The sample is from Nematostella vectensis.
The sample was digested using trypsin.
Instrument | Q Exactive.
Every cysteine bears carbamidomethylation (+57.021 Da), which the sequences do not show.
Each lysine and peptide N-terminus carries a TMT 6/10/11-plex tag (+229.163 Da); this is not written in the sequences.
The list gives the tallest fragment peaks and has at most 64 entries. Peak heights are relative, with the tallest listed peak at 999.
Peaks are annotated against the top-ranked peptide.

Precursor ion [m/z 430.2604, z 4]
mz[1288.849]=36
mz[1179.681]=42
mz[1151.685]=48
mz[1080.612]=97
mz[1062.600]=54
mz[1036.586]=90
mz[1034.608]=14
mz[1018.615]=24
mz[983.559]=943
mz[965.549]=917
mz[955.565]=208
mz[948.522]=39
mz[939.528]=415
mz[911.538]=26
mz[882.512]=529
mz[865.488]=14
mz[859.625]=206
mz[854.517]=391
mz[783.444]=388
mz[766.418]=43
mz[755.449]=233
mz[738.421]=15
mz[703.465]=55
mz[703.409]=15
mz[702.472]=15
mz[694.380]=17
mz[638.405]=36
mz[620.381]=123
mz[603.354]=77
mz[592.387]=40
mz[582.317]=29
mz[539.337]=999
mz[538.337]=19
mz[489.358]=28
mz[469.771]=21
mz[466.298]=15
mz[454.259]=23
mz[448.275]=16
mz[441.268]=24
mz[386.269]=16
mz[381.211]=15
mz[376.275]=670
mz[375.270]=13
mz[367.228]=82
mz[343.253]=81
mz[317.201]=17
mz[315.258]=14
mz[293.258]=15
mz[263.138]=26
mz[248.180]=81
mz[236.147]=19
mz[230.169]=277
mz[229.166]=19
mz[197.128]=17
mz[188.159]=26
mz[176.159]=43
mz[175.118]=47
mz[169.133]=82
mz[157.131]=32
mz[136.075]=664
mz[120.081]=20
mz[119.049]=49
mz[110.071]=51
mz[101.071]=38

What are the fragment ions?
y1 = 376.275, y2 = 539.337, y3 = 638.405, b1 = 386.269, b3 = 620.381, b4 = 783.444, b5 = 882.512, b6 = 983.559, b7 = 1080.612, b8 = 1179.681, b2-NH3 = 466.298, b3-NH3 = 603.354, b4-NH3 = 766.418, b5-NH3 = 865.488, b6-H2O = 965.549, b7-H2O = 1062.600, a3 = 592.387, a4 = 755.449, a5 = 854.517, a6 = 955.565, a8 = 1151.685, PV-CO internal = 169.133, PV internal = 197.128, YV internal = 263.138, imm(H) = 110.071, imm(Y) = 136.075, tag ion = 230.169

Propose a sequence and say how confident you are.
RPHYVTPVYK
Chance of being right: 0.99